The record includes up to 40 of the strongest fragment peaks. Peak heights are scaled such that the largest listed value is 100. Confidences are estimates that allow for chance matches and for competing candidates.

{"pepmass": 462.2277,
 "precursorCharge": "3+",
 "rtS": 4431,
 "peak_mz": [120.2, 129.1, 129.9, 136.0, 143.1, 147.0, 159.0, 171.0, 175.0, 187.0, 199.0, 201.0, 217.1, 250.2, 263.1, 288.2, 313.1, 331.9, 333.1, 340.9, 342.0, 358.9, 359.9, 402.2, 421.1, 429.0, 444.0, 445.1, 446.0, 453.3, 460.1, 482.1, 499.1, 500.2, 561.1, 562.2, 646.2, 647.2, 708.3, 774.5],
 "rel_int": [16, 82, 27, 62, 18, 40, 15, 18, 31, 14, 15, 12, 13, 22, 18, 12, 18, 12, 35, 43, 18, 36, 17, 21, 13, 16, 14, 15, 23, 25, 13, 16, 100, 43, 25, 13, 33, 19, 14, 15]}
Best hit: M(ox)DNAYKFPNLR
Probability correct: 0.99
Formula: C61H93N17O18S
Calculated mass: 1383.6605 Da
Precursor mass error: +0.5 ppm
Backbone bonds with an ion: 7 of 10
Organism: Homo sapiens
Neutral mass: 1383.661 Da
Order not fixed by the main ion series: M1-D2, N3-Y5
Annotation: 120.2 [imm. F], 136.0 [imm. Y], 175.0 [y1], 250.2 [y4^2], 263.1 [b2], 288.2 [y2], 402.2 [y3], 444.0 [b7^2], 482.1 [y4-17], 499.1 [y4], 500.2 [y4 iso1], 646.2 [y5], 647.2 [y5 iso1], 774.5 [y6]

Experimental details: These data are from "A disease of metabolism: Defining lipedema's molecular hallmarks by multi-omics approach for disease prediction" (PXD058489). The sample under study is from Homo sapiens. Recorded for this sample: run type: fraction series; material: subcutaneous adipose tissue; fraction: gel slice 1. The digestion used trypsin. Instrument used: Orbitrap Fusion Lumos. MS2 resolution: low (0.5 m/z tolerance).